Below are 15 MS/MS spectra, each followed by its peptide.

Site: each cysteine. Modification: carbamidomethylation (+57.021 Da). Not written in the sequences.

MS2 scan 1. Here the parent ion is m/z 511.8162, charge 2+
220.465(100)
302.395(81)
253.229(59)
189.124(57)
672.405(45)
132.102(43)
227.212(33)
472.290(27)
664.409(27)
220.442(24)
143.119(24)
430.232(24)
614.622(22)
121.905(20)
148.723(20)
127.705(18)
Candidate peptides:
- TPGLPVVVAGI	probable
Precursor error: +0.6 ppm
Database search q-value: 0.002
Observed mass: 1021.618 Da
Identified fragments: 132.102 -> y1; 189.124 -> y2; 664.409 -> b7

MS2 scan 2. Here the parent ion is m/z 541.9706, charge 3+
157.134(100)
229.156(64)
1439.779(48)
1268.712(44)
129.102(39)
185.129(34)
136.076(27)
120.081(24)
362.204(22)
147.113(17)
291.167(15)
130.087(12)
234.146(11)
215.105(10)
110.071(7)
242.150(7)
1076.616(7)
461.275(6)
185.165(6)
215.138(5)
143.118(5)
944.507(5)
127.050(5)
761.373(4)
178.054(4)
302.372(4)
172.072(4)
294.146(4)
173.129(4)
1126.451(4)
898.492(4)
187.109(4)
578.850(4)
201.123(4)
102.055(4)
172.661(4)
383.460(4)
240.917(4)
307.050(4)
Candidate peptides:
- ALGNPARPMAAIVAGSK	confident
Precursor error: -1.6 ppm
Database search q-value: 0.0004
Observed mass: 1622.890 Da
Identified fragments: 129.102 -> y1-H2O; 130.087 -> y1-NH3; 147.113 -> y1; 157.134 -> a2; 172.072 -> int. GN; 185.129 -> b2; 234.146 -> y2; 242.150 -> b3; 291.167 -> y3; 362.204 -> y4; 461.275 -> y5; 1268.712 -> y13; 1439.779 -> y15

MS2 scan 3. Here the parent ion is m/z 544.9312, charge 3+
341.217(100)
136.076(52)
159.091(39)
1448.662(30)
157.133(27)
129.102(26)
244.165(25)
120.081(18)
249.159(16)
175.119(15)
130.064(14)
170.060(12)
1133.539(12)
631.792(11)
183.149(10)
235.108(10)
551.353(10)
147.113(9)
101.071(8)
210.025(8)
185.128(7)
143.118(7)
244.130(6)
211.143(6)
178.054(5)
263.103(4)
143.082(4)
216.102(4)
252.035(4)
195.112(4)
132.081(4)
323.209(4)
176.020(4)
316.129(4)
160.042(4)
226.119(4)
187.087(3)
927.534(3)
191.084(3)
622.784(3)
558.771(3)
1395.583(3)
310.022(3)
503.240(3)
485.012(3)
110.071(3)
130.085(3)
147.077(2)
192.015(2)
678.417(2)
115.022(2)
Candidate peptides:
- ALWEQELGEMRDR	probable
Precursor error: -0.5 ppm
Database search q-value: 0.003
Observed mass: 1631.772 Da
Identified fragments: 101.071 -> imm(Q); 157.133 -> a2; 159.091 -> imm(W); 175.119 -> y1; 185.128 -> b2; 503.240 -> y8^2; 622.784 -> y10-H2O^2; 631.792 -> y10^2; 1133.539 -> y9; 1448.662 -> y11

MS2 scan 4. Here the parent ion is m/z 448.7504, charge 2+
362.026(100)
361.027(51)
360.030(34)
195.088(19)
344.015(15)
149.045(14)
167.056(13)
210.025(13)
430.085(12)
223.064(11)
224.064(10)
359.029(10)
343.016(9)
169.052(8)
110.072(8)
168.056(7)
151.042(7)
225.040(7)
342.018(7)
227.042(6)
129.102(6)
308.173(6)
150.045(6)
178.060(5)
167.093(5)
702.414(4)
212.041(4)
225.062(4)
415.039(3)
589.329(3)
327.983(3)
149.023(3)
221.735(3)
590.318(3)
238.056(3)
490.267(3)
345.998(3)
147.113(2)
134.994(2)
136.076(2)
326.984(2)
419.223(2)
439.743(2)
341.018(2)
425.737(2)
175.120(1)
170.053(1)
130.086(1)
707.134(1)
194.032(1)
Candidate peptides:
- GHIVAGNTK	probable
Precursor error: -1.5 ppm
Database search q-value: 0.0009
Observed mass: 895.486 Da
Identified fragments: 110.072 -> imm(H); 129.102 -> y1-H2O; 130.086 -> y1-NH3; 147.113 -> y1; 167.093 -> a2; 195.088 -> b2; 308.173 -> b3; 419.223 -> y4; 439.743 -> parent-H2O^2; 490.267 -> y5; 589.329 -> y6; 702.414 -> y7

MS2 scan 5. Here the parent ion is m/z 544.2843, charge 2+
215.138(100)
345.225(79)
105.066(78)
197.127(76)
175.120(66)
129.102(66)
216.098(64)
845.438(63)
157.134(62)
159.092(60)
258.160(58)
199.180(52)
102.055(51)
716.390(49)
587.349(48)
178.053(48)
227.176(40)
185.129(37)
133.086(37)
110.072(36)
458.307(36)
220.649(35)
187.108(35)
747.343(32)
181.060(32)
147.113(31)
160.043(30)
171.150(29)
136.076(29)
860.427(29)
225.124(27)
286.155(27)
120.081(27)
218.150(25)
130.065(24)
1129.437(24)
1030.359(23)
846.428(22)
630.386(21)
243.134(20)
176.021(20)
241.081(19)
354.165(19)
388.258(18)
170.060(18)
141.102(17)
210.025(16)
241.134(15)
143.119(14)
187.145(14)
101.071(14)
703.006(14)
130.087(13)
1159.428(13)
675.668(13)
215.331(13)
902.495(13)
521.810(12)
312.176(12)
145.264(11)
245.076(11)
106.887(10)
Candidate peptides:
- ELEEELGIR	confident
Precursor error: -1.5 ppm
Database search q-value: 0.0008
Observed mass: 1086.554 Da
Identified fragments: 102.055 -> a1; 175.120 -> y1; 215.138 -> a2; 225.124 -> b2-H2O; 243.134 -> b2; 345.225 -> y3; 354.165 -> b3-H2O; 458.307 -> y4; 587.349 -> y5; 716.390 -> y6; 845.438 -> y7

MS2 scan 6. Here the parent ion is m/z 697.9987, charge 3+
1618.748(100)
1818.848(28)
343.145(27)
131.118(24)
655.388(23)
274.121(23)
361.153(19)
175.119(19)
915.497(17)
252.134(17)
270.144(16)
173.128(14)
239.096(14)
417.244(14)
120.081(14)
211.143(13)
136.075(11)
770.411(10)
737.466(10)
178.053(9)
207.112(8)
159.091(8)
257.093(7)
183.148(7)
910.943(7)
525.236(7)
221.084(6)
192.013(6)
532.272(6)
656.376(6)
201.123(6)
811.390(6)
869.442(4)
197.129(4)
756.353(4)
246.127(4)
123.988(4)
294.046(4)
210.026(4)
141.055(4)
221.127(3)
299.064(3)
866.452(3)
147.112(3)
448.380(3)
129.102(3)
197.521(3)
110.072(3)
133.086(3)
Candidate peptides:
- LCSIPLFPDMRDDDIER	probable
Precursor error: -1.1 ppm
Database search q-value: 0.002
Observed mass: 2090.974 Da
Identified fragments: 120.081 -> imm(F); 173.128 -> int. SI-CO; 175.119 -> y1; 183.148 -> int. IP-CO; 201.123 -> int. SI; 211.143 -> int. IP; 246.127 -> a2; 274.121 -> b2; 343.145 -> b3-H2O; 361.153 -> b3; 417.244 -> y3; 525.236 -> y8^2; 532.272 -> y4; 1618.748 -> y13

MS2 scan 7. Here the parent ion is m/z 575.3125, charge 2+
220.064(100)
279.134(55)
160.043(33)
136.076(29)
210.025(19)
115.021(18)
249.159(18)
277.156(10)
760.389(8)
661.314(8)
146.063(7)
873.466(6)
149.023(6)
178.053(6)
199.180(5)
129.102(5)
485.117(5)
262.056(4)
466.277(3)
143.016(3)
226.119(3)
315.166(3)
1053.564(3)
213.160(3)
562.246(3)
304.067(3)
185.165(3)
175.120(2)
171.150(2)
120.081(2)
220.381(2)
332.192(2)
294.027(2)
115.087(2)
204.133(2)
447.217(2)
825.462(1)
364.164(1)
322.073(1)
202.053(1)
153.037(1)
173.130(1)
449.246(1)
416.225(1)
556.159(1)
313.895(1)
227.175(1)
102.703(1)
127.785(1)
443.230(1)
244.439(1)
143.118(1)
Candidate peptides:
- YLIVVDDQGK	confident
Precursor error: +2.4 ppm
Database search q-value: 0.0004
Observed mass: 1148.610 Da
Identified fragments: 129.102 -> y1-H2O; 136.076 -> imm(Y); 204.133 -> y2; 249.159 -> a2; 277.156 -> b2; 315.166 -> y3-NH3; 332.192 -> y3; 447.217 -> y4; 562.246 -> y5; 661.314 -> y6; 760.389 -> y7; 873.466 -> y8

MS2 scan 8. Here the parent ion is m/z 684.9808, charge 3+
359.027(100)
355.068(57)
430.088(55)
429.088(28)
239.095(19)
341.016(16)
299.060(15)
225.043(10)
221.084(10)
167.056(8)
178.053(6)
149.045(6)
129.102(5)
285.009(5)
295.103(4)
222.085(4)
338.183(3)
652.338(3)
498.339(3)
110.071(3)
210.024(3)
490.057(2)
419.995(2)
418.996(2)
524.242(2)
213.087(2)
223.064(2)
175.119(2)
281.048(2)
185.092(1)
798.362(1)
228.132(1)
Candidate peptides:
- ETVQYHEGAEAADKGEYR	probable
Precursor error: +1.0 ppm
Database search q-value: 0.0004
Observed mass: 2051.921 Da
Identified fragments: 110.071 -> imm(H); 175.119 -> y1; 213.087 -> b2-H2O; 338.183 -> y2; 524.242 -> y4; 652.338 -> y5; 798.362 -> y14^2

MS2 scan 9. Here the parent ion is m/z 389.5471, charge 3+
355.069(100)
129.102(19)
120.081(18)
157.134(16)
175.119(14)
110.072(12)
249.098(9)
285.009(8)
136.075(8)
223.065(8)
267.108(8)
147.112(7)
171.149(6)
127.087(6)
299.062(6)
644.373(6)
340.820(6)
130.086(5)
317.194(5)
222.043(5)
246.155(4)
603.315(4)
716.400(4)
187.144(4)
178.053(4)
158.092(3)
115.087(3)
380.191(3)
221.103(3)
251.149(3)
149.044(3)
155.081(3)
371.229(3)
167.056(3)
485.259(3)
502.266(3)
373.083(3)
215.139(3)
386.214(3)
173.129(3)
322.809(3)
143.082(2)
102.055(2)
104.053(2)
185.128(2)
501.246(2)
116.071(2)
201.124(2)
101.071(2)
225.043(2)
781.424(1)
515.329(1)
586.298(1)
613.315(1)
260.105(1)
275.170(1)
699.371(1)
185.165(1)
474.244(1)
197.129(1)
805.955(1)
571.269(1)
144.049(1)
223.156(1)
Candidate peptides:
- AIEHLTNAAAR	confident
Precursor error: -0.8 ppm
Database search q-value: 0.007
Observed mass: 1165.619 Da
Identified fragments: 102.055 -> imm(E); 110.072 -> imm(H); 157.134 -> a2; 158.092 -> y1-NH3; 175.119 -> y1; 185.128 -> b2; 246.155 -> y2; 317.194 -> y3; 502.266 -> y5; 586.298 -> y6-NH3; 603.315 -> y6; 699.371 -> y7-NH3; 716.400 -> y7

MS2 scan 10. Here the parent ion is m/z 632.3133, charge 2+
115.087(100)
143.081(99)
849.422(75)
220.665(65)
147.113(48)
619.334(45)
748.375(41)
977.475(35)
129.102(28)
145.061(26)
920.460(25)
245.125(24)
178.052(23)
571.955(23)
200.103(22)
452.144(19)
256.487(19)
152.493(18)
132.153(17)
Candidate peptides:
- AAGSGATETGQSVK	confident
Precursor error: +1.4 ppm
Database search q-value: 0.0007
Observed mass: 1262.612 Da
Identified fragments: 115.087 -> a2; 129.102 -> y1-H2O; 143.081 -> b2; 145.061 -> int. GS; 147.113 -> y1; 200.103 -> b3; 619.334 -> y6; 748.375 -> y7; 849.422 -> y8; 920.460 -> y9; 977.475 -> y10

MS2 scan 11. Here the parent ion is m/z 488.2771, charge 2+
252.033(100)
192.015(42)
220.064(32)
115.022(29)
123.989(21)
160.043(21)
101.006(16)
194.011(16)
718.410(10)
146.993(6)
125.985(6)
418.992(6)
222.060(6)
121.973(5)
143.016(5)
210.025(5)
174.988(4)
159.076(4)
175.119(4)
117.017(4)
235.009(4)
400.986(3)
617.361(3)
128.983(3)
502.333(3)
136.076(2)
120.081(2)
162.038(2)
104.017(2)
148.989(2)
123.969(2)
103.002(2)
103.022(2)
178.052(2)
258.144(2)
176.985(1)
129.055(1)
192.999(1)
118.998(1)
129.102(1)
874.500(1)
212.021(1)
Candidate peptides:
- TGVTDTILR	probable
Precursor error: -0.0 ppm
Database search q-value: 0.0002
Observed mass: 974.540 Da
Identified fragments: 159.076 -> b2; 175.119 -> y1; 258.144 -> b3; 502.333 -> y4; 617.361 -> y5; 718.410 -> y6; 874.500 -> y8

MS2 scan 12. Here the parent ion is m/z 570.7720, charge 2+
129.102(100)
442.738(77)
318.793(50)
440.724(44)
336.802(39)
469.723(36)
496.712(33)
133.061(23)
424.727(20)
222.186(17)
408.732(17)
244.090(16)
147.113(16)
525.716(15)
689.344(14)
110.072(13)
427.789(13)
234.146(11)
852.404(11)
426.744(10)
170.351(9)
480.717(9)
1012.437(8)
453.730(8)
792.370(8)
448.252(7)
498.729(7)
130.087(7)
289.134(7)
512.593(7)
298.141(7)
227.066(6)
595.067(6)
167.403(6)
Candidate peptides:
- KCYGPEATSK	probable
Precursor error: +1.2 ppm
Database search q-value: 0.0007
Observed mass: 1139.529 Da
Identified fragments: 129.102 -> y1-H2O; 130.087 -> y1-NH3; 147.113 -> y1; 234.146 -> y2; 289.134 -> b2; 689.344 -> y7; 852.404 -> y8; 1012.437 -> y9

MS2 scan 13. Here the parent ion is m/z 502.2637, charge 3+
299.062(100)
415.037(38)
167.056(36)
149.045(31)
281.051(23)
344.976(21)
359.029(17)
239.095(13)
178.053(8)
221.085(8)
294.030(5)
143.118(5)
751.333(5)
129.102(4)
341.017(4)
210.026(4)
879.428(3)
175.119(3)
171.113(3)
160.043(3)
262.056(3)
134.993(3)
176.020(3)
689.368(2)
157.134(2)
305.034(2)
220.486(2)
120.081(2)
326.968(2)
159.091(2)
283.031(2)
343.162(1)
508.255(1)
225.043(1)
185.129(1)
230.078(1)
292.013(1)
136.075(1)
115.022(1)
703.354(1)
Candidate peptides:
- VAIDNLKNEGFER	probable
Precursor error: +0.7 ppm
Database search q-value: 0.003
Observed mass: 1503.769 Da
Identified fragments: 120.081 -> imm(F); 143.118 -> a2; 171.113 -> b2; 175.119 -> y1; 508.255 -> y4; 703.354 -> y12^2; 751.333 -> y6; 879.428 -> y7

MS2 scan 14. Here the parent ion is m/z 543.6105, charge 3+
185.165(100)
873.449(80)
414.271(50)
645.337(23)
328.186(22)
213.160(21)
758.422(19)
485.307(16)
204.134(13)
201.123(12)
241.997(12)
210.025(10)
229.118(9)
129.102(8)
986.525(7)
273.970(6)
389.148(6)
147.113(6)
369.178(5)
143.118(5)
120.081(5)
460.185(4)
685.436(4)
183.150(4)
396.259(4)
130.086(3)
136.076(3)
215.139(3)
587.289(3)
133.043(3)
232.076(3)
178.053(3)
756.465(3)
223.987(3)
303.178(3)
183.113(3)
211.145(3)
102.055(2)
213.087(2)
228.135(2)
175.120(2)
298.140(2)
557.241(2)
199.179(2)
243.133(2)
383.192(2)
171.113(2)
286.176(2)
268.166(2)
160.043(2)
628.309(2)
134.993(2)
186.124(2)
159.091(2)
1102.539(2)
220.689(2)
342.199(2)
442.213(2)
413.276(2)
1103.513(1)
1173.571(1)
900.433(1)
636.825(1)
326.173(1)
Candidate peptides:
- GGLEVATTDKEFSFK	probable
Precursor error: +0.2 ppm
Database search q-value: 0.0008
Observed mass: 1627.810 Da
Identified fragments: 102.055 -> imm(E); 120.081 -> imm(F); 129.102 -> y1-H2O; 130.086 -> y1-NH3; 147.113 -> y1; 228.135 -> b3; 442.213 -> y7-NH3^2; 587.289 -> y10^2; 628.309 -> y11-NH3^2; 636.825 -> y11^2; 900.433 -> y7; 1102.539 -> y9; 1173.571 -> y10

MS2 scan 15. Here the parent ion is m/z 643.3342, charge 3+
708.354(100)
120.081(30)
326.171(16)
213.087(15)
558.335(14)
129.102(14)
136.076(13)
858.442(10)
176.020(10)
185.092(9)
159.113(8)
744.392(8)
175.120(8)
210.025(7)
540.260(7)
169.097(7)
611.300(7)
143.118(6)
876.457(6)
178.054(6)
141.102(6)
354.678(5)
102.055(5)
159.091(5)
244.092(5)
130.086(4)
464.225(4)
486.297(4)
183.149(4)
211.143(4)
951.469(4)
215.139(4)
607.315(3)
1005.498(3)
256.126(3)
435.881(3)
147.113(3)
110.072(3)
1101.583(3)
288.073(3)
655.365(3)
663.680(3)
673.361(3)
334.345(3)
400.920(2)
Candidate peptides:
- DPILGLNEAFNADTRPGK	probable
Precursor error: +0.4 ppm
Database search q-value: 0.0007
Observed mass: 1926.981 Da
Identified fragments: 102.055 -> imm(E); 120.081 -> imm(F); 129.102 -> y1-H2O; 130.086 -> y1-NH3; 147.113 -> y1; 183.149 -> int. PI-CO; 185.092 -> a2; 211.143 -> int. PI; 213.087 -> b2; 244.092 -> int. NE; 326.171 -> b3; 558.335 -> y5; 673.361 -> y6; 708.354 -> y13-NH3^2; 744.392 -> y7; 858.442 -> y8

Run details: Enzymatic digestion was performed using trypsin. Source instrument: Orbitrap Fusion. Processing: isotope clusters collapsed and converted to charge 1; other peaks left as measured.